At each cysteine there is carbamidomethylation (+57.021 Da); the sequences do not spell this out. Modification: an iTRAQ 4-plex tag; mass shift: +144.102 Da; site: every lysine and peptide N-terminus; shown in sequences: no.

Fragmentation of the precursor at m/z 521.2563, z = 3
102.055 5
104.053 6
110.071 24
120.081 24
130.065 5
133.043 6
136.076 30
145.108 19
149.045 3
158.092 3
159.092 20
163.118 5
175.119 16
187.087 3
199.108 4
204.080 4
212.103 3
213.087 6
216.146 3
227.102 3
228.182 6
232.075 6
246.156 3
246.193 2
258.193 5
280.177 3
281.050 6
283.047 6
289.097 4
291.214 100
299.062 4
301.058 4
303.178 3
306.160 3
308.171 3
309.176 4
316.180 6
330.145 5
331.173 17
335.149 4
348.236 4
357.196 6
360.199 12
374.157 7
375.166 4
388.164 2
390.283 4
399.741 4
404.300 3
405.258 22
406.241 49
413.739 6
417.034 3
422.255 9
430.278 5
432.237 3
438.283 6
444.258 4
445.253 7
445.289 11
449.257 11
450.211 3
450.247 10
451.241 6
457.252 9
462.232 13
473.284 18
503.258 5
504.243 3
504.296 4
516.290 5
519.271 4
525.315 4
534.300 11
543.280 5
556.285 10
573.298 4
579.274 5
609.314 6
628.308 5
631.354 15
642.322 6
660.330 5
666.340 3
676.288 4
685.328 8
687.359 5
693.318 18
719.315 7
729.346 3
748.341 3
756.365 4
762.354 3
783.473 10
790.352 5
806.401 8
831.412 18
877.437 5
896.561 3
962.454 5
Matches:
1. ADPQEAINCLMR	90%
Modified residues: only the fixed ones | Molecular formula: C61[13C]3H108N19[15N]O21S2 | Monoisotopic mass: 1560.7510 Da | Precursor error: -2.5 ppm | Matched intensity: 17% | Bonds covered: 9 of 11 | Protein match: Alpha-soluble NSF attachment protein (Napa, Q9DB05) | Species: Mus musculus | Residues the ladder does not order: P3-Q4, C9-L10
Fragment annotation:
mz,ion
145.11,tag ion
693.32,y(5)
331.17,b(2)
175.12,y(1)
556.29,b(4)
685.33,b(5)
806.40,y(6)
133.04,Imm-C(cam)
104.05,Imm-M
102.06,Imm-E
877.44,y(7)
579.27,y(4)
756.37,b(6)
676.29,y(5)-NH3
158.09,y(1)-NH3
303.18,a(2)
306.16,y(2)
216.15,b(1)

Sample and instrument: In terms of species, the sample is from Mus musculus. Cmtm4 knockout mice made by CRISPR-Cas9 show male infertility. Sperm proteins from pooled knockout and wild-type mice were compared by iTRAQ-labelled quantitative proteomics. Sample conditions: material: sperm; itraq mix: Cmtm4 knockout and wild type. The proteins underwent trypsin digestion. Measured on Q Exactive.